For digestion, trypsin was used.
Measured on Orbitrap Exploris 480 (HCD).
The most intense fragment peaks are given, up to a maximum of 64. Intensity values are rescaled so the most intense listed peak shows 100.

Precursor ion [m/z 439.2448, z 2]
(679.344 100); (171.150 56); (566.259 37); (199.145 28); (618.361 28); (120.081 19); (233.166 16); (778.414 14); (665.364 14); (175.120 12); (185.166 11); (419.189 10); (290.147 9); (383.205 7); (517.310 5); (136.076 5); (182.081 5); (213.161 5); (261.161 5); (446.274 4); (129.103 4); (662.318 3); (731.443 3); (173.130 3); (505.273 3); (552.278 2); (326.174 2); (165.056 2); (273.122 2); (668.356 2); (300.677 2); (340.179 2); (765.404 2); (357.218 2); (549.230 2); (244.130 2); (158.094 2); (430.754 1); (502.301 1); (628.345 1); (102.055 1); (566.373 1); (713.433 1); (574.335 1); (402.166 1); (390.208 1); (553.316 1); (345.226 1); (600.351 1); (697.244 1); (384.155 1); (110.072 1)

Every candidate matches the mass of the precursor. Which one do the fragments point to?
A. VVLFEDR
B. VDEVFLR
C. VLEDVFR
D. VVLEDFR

Result: A, VVLFEDR. Match counts for b and y ions: 8 for A, 2 for B, 3 for C and 6 for D.

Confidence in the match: near certain, 99%
Peak annotations:
- 102.055: imm E
- 120.081: imm F
- 158.094: y1-NH3
- 171.150: a2
- 175.120: y1
- 185.166: VL-CO internal
- 199.145: b2
- 213.161: VL internal
- 233.166: LF-CO internal
- 261.161: LF internal
- 273.122: y2-NH3
- 290.147: y2
- 340.179: y5^2+
- 402.166: y3-NH3
- 419.189: y3
- 549.230: y4-NH3
- 566.259: y4
- 662.318: y5-NH3
- 679.344: y5
- 778.414: y6